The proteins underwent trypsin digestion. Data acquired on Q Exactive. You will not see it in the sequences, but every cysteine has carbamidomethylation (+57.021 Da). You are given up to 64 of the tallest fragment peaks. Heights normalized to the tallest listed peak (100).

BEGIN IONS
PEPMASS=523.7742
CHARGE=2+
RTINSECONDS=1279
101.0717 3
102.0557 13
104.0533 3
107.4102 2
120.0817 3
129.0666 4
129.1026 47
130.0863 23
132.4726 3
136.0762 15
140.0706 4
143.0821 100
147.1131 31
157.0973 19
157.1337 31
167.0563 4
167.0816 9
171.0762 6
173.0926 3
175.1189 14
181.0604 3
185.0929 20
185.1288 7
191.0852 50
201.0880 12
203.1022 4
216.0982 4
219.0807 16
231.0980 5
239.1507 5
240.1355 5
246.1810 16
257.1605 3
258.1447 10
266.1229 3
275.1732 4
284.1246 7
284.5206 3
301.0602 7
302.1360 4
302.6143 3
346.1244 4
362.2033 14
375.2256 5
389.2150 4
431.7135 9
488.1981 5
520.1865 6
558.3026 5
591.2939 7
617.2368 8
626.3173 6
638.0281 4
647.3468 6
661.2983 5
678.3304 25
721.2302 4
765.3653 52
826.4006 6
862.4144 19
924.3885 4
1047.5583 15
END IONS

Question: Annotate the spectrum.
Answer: 147.1131 is y1; 246.1810 is y2; 375.2256 is y3; 591.2939 is y5; 678.3304 is y6; 765.3653 is y7; 862.4144 is y8; 431.7135 is y8++; 185.1288 is b2; 129.1026 is y1-H2O; 130.0863 is y1-NH3; 661.2983 is y6-NH3; 157.1337 is a2; 346.1244 is int. TDE; 488.1981 is int. PSSTD; 102.0557 is imm E

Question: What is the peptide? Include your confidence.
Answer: IAPSSTDEVK, confident, 99%

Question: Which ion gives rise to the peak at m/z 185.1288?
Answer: At m/z 185.1288 the ion is b2, which denotes the first 2 residues (IA), charge 1+.

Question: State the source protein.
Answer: Uncharacterized protein (FUT82_16415, A0A0B7GZK3, Treponema phagedenis), residues 185 to 194.

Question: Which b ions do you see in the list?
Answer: b2.

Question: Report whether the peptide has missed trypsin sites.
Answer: The peptide contains none.